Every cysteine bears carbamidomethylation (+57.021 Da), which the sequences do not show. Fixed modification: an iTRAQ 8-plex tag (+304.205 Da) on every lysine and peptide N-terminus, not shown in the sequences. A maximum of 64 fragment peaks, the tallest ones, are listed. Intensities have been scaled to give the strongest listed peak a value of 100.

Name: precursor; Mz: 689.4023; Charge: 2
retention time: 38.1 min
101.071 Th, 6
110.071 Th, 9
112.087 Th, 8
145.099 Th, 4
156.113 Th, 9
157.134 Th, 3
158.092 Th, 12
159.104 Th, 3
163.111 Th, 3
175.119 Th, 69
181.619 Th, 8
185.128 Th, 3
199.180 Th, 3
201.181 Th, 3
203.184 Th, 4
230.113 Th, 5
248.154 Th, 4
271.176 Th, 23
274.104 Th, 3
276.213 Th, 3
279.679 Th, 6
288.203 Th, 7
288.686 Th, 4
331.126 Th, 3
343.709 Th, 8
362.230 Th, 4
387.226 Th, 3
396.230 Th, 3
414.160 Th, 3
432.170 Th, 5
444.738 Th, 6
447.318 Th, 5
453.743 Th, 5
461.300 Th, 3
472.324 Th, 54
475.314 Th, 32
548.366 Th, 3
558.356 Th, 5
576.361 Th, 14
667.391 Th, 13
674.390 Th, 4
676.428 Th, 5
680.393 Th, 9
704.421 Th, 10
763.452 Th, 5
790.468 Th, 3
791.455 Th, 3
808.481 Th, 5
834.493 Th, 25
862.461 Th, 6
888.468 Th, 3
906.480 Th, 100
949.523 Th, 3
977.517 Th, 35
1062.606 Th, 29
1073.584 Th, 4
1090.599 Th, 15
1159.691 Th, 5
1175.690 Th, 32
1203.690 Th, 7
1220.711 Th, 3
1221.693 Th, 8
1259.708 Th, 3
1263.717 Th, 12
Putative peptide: GAGTLDGTLIR [more likely than not, 70%]
Peak labels: imm(R-17) (112.087), y1-17 (158.092), y1 (175.119), AGT internal (230.113), y2-17 (271.176), DGT internal (274.104), y2 (288.203), b1 (362.230), y6 (674.390), a5 (676.428), precursor-18^2+ (680.393), b5 (704.421), a8 (949.523), b8 (977.517), a9 (1062.606), b9 (1090.599), a10 (1175.690), b10 (1203.690)

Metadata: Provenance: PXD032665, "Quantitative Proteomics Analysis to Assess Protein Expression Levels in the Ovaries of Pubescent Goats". The sample originates from Capra hircus. Conditions of this sample: strain: Anhui white goat; material: ovary; itraq mix: prepubertal and pubertal ovaries. The digesting enzyme was trypsin. Instrument used: Q Exactive HF.